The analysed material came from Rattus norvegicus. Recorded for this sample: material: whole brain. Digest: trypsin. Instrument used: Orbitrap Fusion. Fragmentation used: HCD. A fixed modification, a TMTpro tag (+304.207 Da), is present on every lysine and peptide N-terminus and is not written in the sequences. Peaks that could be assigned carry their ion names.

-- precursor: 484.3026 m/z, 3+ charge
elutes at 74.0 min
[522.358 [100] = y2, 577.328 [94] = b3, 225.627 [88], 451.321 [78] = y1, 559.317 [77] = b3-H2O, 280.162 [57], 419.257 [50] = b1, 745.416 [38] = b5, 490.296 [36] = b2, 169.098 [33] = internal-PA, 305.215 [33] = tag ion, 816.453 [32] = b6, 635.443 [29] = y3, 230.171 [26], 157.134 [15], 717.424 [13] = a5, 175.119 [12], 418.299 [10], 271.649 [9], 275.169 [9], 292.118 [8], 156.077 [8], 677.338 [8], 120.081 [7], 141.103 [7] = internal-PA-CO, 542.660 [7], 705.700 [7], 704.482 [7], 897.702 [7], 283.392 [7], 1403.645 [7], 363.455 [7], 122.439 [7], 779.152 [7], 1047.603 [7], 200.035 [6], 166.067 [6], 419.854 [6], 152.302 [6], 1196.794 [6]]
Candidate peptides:
#1 NASPAALAK [very strong, 99%]
Modifications: only the fixed ones; Intensity explained: 63%; From protein: Copine-7 (Cpne7, H1UBN0); Residues: 511-519; Neutral mass: 1449.886 Da; Order not fixed by the main ion series: P4-A5